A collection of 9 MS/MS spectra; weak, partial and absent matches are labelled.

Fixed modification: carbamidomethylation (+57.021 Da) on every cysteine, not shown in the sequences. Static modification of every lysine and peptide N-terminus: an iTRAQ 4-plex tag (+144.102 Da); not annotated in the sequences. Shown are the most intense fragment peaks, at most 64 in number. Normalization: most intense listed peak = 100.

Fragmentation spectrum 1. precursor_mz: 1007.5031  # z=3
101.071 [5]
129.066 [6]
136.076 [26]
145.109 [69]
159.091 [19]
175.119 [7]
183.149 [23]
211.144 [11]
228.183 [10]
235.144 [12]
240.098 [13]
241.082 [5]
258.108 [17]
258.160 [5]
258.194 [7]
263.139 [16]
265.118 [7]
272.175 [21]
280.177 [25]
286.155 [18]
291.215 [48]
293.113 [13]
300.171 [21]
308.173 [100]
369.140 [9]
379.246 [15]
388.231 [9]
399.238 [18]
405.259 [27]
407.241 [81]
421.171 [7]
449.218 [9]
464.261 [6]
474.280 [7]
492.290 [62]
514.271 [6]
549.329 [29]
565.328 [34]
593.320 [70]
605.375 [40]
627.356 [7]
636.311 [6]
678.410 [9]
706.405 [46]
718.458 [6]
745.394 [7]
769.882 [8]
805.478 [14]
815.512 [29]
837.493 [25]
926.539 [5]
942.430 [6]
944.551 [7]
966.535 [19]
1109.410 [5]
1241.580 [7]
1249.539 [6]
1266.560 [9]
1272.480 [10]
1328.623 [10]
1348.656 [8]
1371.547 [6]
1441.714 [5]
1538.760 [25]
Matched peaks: 308.173 = b1, 407.241 = b2, 593.320 = b3, 145.109 = intact tag, 492.290 = y3, 291.215 = y1, 706.405 = b4, 605.375 = y4, 565.328 = a3, 815.512 = y6, 405.259 = y2, 136.076 = imm(Y), 1538.760 = y12, 280.177 = a1, 183.149 = internal PL-CO, 272.175 = internal WL-CO, 300.171 = internal WL, 159.091 = imm(W), 966.535 = y7, 286.155 = internal VW, 399.238 = internal VWL, 258.108 = internal EQ, 263.139 = internal VY, 379.246 = a2, 805.478 = b5, 240.098 = internal EQ-H2O, 293.113 = internal YE, 235.144 = internal VY-CO, 211.144 = internal PL, 1328.623 = y10, 678.410 = a4, 388.231 = y2-NH3, 769.882 = y12^2, 1348.656 = y21-NH3^2, 265.118 = internal YE-CO, 474.280 = y3-H2O, 421.171 = internal YEQ, 718.458 = y5, 101.071 = imm(Q), 258.160 = internal VW-CO, 1441.714 = y11
Peptide: YVWLVYEQEQPLSCDEPILSNK, carrying a sodium ion in place of a proton (+21.982 Da) at an undetermined site (0.90)

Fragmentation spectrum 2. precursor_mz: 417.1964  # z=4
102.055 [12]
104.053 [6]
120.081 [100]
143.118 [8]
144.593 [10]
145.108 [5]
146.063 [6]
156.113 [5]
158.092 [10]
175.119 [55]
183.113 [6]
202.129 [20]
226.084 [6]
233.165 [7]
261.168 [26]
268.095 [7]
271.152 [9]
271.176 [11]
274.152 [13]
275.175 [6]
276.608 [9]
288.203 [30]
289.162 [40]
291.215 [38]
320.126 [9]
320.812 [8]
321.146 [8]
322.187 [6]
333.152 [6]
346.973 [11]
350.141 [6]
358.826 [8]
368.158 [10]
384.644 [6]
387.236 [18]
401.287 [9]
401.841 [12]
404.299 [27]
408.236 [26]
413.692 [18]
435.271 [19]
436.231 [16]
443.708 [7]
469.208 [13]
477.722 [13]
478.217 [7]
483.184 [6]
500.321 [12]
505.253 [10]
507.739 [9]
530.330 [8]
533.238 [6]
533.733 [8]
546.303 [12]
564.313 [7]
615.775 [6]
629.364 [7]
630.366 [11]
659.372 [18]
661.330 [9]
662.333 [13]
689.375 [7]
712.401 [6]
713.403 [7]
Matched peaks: 120.081 = imm(F), 175.119 = y1, 289.162 = b2, 288.203 = y2, 408.236 = a3, 261.168 = a2, 202.129 = b1, 435.271 = y3, 436.231 = b3, 102.055 = imm(E), 271.176 = y2-NH3, 158.092 = y1-NH3, 505.253 = b4-H2O, 507.739 = y8^2, 271.152 = b2-H2O, 443.708 = y7^2, 615.775 = y10^2, 350.141 = y5-NH3^2, 145.108 = intact tag
Peptide: GSFSEQGINEFLR with a calcium ion in place of two protons (+37.947 Da) (unlocalised) (0.90)

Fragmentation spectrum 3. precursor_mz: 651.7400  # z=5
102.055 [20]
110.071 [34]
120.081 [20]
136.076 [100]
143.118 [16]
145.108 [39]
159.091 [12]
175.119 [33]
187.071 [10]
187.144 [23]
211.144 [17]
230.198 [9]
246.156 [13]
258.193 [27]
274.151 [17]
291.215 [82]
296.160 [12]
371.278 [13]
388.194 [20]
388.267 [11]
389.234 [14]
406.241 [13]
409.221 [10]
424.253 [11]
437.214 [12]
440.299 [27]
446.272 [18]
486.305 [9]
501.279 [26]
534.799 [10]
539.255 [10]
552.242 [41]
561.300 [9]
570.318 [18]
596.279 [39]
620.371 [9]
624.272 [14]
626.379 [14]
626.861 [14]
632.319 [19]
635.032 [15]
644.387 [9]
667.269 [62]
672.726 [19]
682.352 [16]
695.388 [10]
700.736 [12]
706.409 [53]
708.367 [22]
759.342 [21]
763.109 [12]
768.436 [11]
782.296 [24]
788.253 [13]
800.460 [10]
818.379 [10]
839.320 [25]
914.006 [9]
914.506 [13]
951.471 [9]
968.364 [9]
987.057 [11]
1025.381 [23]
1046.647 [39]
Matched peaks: 136.076 = imm(Y), 291.215 = y1, 667.269 = b4, 706.409 = y15^3, 552.242 = b3, 145.108 = intact tag, 110.071 = imm(H), 839.320 = b6, 782.296 = b5, 1025.381 = b8, 102.055 = imm(E), 120.081 = imm(F), 672.726 = y14^3, 570.318 = y7^2, 211.144 = internal PL, 274.151 = b1, 682.352 = y4, 635.032 = y13^3, 626.861 = y8^2, 246.156 = a1, 406.241 = y2, 763.109 = y17^3, 437.214 = b2, 187.071 = internal GE, 534.799 = y6^2, 695.388 = y9^2, 800.460 = y11^2, 409.221 = a2, 968.364 = b7
Peptide: EYDDN[+0.9840]GEGITIFRPLHLANKFEDK (0.99)
Calculated mass: 3253.6621 Da
Mass error: +0.5 ppm
Cleavages seen: 19 of 23

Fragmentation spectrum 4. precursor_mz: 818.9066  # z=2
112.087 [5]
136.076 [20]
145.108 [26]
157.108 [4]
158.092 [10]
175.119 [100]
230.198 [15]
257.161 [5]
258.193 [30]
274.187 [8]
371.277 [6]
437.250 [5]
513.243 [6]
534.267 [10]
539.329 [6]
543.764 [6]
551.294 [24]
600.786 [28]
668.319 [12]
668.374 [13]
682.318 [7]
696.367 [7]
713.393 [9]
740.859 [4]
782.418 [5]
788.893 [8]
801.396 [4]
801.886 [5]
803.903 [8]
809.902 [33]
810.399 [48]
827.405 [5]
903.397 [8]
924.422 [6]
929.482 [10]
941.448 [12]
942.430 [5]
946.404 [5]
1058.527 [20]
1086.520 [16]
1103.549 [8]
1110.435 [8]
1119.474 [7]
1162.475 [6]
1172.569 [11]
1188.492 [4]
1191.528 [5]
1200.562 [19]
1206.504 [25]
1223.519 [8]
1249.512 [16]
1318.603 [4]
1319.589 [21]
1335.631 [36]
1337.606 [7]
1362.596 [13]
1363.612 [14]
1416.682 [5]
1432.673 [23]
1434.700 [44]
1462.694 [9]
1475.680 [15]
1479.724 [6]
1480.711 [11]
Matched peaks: 175.119 = y1, 810.399 = p-H2O^2+i, 1434.700 = a11, 809.902 = p-H2O^2, 258.193 = b1, 145.108 = intact tag, 551.294 = y4, 136.076 = imm(Y), 1058.527 = a8, 1200.562 = b9, 1086.520 = b8, 1249.512 = y10-NH3, 230.198 = a1, 1362.596 = y11-NH3, 668.374 = a5, 941.448 = y7, 1172.569 = a9, 534.267 = y4-NH3, 158.092 = y1-NH3, 1462.694 = b11, 274.187 = y2, 696.367 = b5, 924.422 = y7-NH3, 371.277 = b2, 1162.475 = y9-NH3, 257.161 = y2-NH3, 437.250 = y3, 112.087 = imm(R-NH3), 827.405 = y6, 157.108 = y1-H2O
Peptide: LISSENFENYVR with a sodium ion in place of a proton (+21.982 Da) (unlocalised) (0.90)

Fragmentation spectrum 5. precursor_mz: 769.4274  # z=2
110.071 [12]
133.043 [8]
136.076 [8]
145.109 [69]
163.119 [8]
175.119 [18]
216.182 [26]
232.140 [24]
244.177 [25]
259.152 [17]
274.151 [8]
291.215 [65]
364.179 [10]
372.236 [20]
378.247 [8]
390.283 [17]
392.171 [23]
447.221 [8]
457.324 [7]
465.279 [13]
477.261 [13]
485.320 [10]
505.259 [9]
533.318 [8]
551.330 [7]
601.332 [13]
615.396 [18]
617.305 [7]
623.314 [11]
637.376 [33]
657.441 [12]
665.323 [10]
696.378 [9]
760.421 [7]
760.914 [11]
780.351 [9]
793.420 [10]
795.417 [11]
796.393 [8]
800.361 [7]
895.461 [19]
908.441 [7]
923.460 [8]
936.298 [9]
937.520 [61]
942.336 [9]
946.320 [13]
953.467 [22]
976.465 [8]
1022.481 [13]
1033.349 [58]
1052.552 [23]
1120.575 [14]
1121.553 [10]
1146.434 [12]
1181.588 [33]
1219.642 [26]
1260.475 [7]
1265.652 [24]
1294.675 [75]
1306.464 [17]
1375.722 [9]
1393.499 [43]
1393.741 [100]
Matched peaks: 1294.675 = y10, 145.109 = intact tag, 291.215 = y1, 1181.588 = y9, 216.182 = a1, 244.177 = b1, 1052.552 = y8, 895.461 = a7, 615.396 = y4, 390.283 = y2, 760.914 = p-NH3^2, 623.314 = b4, 923.460 = b7, 760.421 = p-H2O^2
Peptide: VLEDNSVPQVK, carrying a sodium ion in place of a proton (+21.982 Da) at an undetermined site (0.90)

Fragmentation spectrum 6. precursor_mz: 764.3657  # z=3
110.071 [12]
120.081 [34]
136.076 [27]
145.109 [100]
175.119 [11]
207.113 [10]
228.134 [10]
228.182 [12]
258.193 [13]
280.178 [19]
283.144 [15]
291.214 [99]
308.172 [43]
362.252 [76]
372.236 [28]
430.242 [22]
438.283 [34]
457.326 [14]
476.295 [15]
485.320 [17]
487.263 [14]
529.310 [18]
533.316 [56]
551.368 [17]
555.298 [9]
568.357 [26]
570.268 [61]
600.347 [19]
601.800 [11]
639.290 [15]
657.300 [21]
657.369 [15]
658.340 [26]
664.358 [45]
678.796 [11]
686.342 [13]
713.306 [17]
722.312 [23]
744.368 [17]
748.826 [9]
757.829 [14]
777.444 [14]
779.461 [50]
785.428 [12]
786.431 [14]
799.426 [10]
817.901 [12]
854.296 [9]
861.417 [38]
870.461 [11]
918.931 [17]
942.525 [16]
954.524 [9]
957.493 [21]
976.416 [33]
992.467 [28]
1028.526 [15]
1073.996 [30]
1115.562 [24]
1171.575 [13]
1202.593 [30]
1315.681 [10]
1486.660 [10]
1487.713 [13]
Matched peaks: no ion series assigned
Peptide: unassigned

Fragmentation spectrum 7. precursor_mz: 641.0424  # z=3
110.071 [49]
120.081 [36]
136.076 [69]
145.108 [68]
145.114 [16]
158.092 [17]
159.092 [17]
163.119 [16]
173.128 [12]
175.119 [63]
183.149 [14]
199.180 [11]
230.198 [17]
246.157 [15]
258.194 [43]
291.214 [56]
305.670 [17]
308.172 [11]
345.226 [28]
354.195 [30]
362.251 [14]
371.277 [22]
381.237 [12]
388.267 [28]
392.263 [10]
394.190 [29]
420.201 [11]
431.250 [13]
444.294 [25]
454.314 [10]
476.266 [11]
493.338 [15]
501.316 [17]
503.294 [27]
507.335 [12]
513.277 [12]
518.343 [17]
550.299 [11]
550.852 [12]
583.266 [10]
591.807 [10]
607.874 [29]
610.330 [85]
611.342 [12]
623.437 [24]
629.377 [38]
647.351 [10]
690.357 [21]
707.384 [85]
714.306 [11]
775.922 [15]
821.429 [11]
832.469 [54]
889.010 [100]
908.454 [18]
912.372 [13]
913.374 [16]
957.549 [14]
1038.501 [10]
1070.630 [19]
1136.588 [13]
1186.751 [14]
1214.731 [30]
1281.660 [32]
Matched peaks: 610.330 = y6, 707.384 = y7, 136.076 = imm(Y), 145.108 = intact tag, 175.119 = y1, 832.469 = y15^2, 258.194 = b1, 1281.660 = y12, 354.195 = y7^2, 1214.731 = b9, 607.874 = b9^2, 623.437 = b4-NH3, 371.277 = b2, 690.357 = y7-NH3, 908.454 = y9, 230.198 = a1, 305.670 = y6^2, 158.092 = y1-NH3, 775.922 = y14^2, 246.157 = y2, 1186.751 = a9, 507.335 = b7^2, 550.852 = b8^2, 513.277 = y5, 821.429 = y8
Peptide: ILIRPLYSNPPLN[-17.0265]GAR (0.70)

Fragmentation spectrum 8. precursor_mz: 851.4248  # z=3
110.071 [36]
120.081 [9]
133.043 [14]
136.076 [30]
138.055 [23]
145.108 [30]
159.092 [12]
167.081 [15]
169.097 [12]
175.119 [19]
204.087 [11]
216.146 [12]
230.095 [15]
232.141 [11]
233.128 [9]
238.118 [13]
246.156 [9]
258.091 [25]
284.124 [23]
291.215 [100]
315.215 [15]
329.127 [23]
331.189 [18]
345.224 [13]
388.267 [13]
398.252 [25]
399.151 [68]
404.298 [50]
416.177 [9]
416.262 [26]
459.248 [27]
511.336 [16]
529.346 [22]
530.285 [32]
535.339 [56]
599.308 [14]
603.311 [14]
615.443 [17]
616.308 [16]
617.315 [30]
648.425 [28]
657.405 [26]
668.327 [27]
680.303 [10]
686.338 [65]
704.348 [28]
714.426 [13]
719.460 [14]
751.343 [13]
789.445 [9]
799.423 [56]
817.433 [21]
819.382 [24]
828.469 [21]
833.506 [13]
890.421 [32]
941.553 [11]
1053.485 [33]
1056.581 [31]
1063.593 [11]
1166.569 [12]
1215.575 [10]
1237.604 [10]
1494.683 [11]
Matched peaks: 1053.485 = y9, 890.421 = y8, 1056.581 = b9, 136.076 = imm(Y), 145.108 = intact tag, 657.405 = b5, 416.262 = b3, 398.252 = b3-H2O, 819.382 = y7, 329.127 = internal PCA, 529.346 = b4, 828.469 = b7, 175.119 = y1, 511.336 = b4-H2O, 315.215 = b2, 603.311 = y5, 133.043 = imm(C(cam)), 345.224 = y3, 388.267 = a3, 714.426 = b6, 216.146 = b1, 1166.569 = y10, 1494.683 = y13, 232.141 = y2, 941.553 = b8, 1237.604 = y11
Peptide: AVTLQGNLDPCALYASEEEIGR as its M+2 isotope (0.99)
Calculated mass: 2549.2554 Da
Cleavages seen: 18 of 21

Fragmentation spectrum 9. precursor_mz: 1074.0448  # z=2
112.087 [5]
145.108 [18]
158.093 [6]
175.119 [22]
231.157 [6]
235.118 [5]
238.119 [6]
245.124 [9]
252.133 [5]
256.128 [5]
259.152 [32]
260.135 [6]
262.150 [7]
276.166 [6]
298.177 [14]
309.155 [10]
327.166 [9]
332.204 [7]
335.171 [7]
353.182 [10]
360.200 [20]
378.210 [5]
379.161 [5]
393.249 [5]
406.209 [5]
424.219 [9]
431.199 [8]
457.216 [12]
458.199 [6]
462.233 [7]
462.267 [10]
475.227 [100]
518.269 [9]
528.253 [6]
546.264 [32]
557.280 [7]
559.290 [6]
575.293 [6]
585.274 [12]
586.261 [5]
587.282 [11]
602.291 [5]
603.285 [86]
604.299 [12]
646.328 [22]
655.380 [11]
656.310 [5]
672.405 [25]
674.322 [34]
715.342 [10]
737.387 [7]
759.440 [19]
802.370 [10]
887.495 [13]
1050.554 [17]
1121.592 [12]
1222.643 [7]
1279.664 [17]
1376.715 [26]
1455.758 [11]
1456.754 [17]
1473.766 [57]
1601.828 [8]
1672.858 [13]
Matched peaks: 475.227 = b3, 603.285 = b5, 1473.766 = y14, 674.322 = b6, 259.152 = b1, 546.264 = b4, 1376.715 = y13, 672.405 = y6, 175.119 = y1, 646.328 = a6, 360.200 = b2, 759.440 = y7, 145.108 = intact tag, 1279.664 = y12, 1050.554 = y9, 1456.754 = y14-NH3, 298.177 = internal SPL, 1672.858 = y17, 887.495 = y8, 585.274 = b5-H2O, 1121.592 = y10, 457.216 = b3-H2O, 587.282 = internal PPGTAY, 1455.758 = y14-H2O, 655.380 = y6-NH3, 353.182 = internal PPGT, 462.267 = y4, 424.219 = internal PPGTA, 245.124 = y2-NH3, 327.166 = internal PGTA, 518.269 = a4, 1601.828 = y16, 262.150 = y2, 737.387 = y14^2, 1222.643 = y11, 332.204 = a2, 158.093 = y1-NH3, 458.199 = b3-NH3, 238.119 = internal PGT-H2O, 231.157 = a1, 528.253 = b4-H2O, 575.293 = a5, 656.310 = b6-H2O, 252.133 = internal PPG, 256.128 = internal PGT, 379.161 = internal YQS, 112.087 = imm(R-NH3), 586.261 = b5-NH3
Peptide: NTN[+0.9840]AGAPPGTAYQSPLSLSR (0.99)
Calculated mass: 2146.0776 Da
Mass error: -1.2 ppm
Cleavages seen: 17 of 19

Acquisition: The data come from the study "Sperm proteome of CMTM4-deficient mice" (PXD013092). Species: Mus musculus. Recorded for this sample: material: sperm; itraq mix: Cmtm4 knockout and wild type. Digestion was done with trypsin. MS instrument: Q Exactive.